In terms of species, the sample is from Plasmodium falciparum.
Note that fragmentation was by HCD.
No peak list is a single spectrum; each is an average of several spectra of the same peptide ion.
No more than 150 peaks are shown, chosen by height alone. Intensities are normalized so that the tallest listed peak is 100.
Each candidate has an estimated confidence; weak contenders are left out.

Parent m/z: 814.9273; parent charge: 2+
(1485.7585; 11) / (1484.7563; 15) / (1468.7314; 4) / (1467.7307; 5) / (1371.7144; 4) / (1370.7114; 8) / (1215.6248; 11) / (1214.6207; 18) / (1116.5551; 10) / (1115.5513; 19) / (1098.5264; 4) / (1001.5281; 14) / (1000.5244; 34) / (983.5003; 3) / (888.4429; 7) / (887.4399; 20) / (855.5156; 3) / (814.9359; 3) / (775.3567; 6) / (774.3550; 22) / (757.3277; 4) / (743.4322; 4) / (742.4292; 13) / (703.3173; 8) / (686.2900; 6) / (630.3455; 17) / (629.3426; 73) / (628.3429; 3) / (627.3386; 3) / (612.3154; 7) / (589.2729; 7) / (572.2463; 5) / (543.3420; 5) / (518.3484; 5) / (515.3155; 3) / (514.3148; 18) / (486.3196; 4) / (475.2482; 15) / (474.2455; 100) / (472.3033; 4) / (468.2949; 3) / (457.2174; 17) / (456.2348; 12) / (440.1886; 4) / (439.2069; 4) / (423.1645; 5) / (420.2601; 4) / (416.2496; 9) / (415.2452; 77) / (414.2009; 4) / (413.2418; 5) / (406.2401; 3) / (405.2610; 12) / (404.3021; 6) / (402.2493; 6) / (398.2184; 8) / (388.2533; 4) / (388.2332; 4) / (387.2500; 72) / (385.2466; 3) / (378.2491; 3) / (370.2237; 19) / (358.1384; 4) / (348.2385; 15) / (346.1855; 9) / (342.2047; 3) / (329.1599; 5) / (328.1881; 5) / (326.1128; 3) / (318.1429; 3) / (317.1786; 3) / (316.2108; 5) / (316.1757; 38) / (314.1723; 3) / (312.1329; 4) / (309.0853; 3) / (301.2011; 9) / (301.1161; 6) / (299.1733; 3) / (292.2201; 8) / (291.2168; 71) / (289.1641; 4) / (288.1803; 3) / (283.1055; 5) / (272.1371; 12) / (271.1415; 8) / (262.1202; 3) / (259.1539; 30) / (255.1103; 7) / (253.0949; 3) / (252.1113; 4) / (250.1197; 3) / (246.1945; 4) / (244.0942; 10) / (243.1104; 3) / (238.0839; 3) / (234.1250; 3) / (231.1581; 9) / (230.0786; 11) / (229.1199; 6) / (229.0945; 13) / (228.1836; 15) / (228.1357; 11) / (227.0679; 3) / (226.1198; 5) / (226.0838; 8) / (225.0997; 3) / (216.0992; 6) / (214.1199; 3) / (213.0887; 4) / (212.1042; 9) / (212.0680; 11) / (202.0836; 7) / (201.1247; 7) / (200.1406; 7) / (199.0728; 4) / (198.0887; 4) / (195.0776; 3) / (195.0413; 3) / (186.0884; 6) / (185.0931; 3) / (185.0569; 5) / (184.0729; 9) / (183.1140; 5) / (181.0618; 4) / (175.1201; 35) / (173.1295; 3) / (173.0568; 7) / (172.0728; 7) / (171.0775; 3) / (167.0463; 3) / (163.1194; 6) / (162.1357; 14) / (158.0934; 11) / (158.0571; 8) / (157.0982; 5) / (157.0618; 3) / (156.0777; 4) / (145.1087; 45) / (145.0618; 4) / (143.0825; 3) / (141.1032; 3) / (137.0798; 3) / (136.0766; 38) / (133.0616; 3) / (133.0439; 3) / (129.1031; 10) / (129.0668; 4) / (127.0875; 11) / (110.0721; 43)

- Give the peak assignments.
  474.25 [y4], 415.25 [b3], 629.34 [b5], 387.25 [a3], 145.11 [tag ion], 316.18 [b2], 175.12 [y1], 1000.52 [y9], 259.15 [b1], 774.36 [y7], 887.44 [y8], 1115.55 [y10], 514.31 [b4], 1214.62 [y11], 457.22 [y4-NH3], 630.35 [b5 isotope], 475.25 [y4 isotope], 1001.53 [y9 isotope], 742.43 [b6], 456.23 [y4-H2O], 272.14 [y2-NH3], 1215.62 [y11 isotope], 230.08 [ND internal], 158.09 [y1-NH3], 244.09 [DQ internal], 129.10 [GV-CO internal], 1116.56 [y10 isotope], 416.25 [b3 isotope], 346.19 [y3], 231.16 [a1], 398.22 [b3-NH3], 703.32 [y6], 1370.71 [y13], 888.44 [y8 isotope], 201.12 [DI-CO internal], 172.07 [GN internal], 589.27 [y5], 202.08 [ND-CO internal], 612.32 [b5-NH3], 216.10 [DQ-CO internal], 301.12 [AND internal], 686.29 [y6-NH3], 775.36 [y7 isotope], 229.12 [DI internal], 186.09 [AN internal], 157.10 [GV internal], 329.16 [y3-NH3], 413.24 [DIIA internal], 328.19 [VDI internal], 572.25 [y5-NH3], 1371.71 [y13 isotope], 358.14 [NDQ internal], 289.16 [y2], 486.32 [a4], 388.25 [a3 isotope], 743.43 [b6 isotope], 757.33 [y7-NH3], 1098.53 [y10-NH3], 414.20 [IAND internal], 342.20 [DII internal], 983.50 [y9-NH3], 855.52 [b7], 814.94 [parent++], 314.17 [VVD internal], 288.18 [a2], 515.32 [b4 isotope], 317.18 [b2 isotope], 299.17 [IAN internal]

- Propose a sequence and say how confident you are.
  [+144.1021]-NGVVDIIANDQGNR
Confidence: 0.99